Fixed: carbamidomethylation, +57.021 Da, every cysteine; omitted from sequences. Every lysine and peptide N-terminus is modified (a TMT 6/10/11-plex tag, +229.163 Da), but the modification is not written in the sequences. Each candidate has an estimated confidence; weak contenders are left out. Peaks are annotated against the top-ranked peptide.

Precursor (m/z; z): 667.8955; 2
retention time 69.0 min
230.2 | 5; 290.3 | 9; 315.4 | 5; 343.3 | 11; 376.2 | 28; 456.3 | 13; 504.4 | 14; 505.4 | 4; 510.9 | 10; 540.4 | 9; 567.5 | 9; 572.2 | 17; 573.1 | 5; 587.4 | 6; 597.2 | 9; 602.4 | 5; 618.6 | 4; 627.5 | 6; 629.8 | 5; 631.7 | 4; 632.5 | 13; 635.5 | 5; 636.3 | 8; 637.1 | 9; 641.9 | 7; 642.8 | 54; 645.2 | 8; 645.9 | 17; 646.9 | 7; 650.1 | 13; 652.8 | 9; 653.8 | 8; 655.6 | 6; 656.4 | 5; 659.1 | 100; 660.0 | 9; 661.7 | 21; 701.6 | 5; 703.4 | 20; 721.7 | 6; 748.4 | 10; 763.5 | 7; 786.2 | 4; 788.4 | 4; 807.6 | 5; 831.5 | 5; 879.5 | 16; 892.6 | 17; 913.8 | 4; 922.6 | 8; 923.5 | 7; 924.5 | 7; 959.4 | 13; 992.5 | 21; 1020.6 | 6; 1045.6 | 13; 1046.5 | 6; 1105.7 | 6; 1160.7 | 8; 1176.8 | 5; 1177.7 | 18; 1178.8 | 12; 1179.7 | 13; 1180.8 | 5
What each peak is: y1 +K = 376.2, y5 = 748.4, y6 +M = 879.5, y7 +L = 992.5, b1 +L = 343.3, b2 +L = 456.3, b3 +M = 587.4, b5 +SN = 788.4, b7 +GN = 959.4, a1 = 315.4, p-H2O^2 = 659.1
Proposed peptide: LLMSNGNK
Match probability: 98%
Elemental formula: C52[13C]8H105N13[15N]2O16S | Calculated monoisotopic mass: 1333.7794 Da | Intensity explained: 31% | Bond coverage: 5 of 7 | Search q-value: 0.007 | From protein: TNFAIP3-interacting protein 1 (TNIP1, Q15025) | Taxon: Homo sapiens | Order taken from the database: S4-N5, G6-N7

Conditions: Sample from Homo sapiens. The proteins were cleaved with trypsin. Spectra from Orbitrap Fusion Lumos, fragmentation method CID. Expect fragment mass errors of up to 0.5 m/z.